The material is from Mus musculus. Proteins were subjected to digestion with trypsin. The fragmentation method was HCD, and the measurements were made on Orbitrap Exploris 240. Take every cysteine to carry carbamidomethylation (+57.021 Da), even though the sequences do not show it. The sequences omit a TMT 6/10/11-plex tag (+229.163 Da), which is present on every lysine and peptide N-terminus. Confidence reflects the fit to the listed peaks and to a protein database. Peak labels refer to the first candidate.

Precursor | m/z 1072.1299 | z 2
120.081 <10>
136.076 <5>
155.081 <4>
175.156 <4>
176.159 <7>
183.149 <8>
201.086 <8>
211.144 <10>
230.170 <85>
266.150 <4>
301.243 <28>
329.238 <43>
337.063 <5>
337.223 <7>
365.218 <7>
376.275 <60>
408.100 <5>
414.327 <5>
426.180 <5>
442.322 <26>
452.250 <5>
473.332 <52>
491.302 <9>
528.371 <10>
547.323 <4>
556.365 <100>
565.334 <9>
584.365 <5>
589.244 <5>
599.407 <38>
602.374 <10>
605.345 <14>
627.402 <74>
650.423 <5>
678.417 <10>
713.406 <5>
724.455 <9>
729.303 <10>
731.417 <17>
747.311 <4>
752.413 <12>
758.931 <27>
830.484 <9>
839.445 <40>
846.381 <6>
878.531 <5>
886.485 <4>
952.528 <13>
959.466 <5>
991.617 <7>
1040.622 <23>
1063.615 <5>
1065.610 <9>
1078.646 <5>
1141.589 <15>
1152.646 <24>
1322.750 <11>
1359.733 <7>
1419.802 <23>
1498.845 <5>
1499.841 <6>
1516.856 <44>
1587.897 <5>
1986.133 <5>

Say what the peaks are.
120.081 (imm. F); 155.081 (internal-PG); 230.170 (tag ion); 266.150 (internal-APP); 301.243 (a1); 329.238 (b1); 365.218 (internal-PPGI); 376.275 (y1); 414.327 (a2); 442.322 (b2); 452.250 (internal-PPGIS); 491.302 (y2); 528.371 (a3); 556.365 (b3); 565.334 (internal-PPGISL); 599.407 (a4); 605.345 (y3); 627.402 (b4); 724.455 (b5); 752.413 (y4); 758.931 (y12 2+); 839.445 (y5); 878.531 (b7); 952.528 (y6); 991.617 (b8); 1063.615 (precursor-NH3 2+); 1065.610 (y7); 1078.646 (b9); 1152.646 (y8); 1322.750 (y10); 1419.802 (y11); 1498.845 (y12-H2O); 1499.841 (y12-NH3); 1516.856 (y12); 1587.897 (y13)

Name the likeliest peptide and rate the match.
VLNAPPGISLISFNDK [99%]

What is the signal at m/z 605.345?
m/z 605.345 is labelled y3, which refers to the last 3 residues (NDK), charge 1+.

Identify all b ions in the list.
b1, b2, b3, b4, b5, b7, b8 and b9.